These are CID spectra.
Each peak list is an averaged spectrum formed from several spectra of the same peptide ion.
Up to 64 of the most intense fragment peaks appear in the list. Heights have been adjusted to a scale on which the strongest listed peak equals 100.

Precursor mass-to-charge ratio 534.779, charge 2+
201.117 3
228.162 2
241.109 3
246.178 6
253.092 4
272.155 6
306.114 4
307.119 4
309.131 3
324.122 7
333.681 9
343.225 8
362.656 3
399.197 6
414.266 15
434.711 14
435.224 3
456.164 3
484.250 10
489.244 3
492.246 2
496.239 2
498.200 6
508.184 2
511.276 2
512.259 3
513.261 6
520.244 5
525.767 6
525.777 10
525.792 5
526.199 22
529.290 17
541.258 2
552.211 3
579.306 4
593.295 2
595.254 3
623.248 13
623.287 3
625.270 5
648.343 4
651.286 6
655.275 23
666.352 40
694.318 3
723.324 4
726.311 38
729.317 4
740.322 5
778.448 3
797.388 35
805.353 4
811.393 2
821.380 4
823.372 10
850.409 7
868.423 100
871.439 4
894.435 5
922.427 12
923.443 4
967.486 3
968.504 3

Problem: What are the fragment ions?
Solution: 201.117 is b2; 246.178 is y2; 253.092 is internal HD; 272.155 is b3; 324.122 is internal HDA; 333.681 is y6++; 343.225 is y3; 399.197 is y7++; 414.266 is y4; 434.711 is y8++; 484.250 is y9++; 511.276 is y5-H2O; 512.259 is y5-NH3; 525.777 is p-H2O++; 529.290 is y5; 648.343 is y6-H2O; 655.275 is b6; 666.352 is y6; 726.311 is b7; 797.388 is y7; 805.353 is b8-H2O; 823.372 is b8; 850.409 is y8-H2O; 868.423 is y8; 894.435 is a9; 922.427 is b9; 923.443 is b9 13C; 967.486 is y9; 968.504 is y9 13C

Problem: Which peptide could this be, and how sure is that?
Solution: TVAMHDAPVK (near certain)

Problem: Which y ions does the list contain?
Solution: y2, y3, y4, y5, y6, y7, y8 and y9.

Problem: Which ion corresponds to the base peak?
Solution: The signal at m/z 868.423 corresponds to y8, namely the last 8 residues (AMHDAPVK), charge 1+.

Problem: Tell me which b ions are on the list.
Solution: b2, b3, b6, b7, b8 and b9.

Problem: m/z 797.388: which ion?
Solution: m/z 797.388: y7, the last 7 residues (MHDAPVK), charge 1+.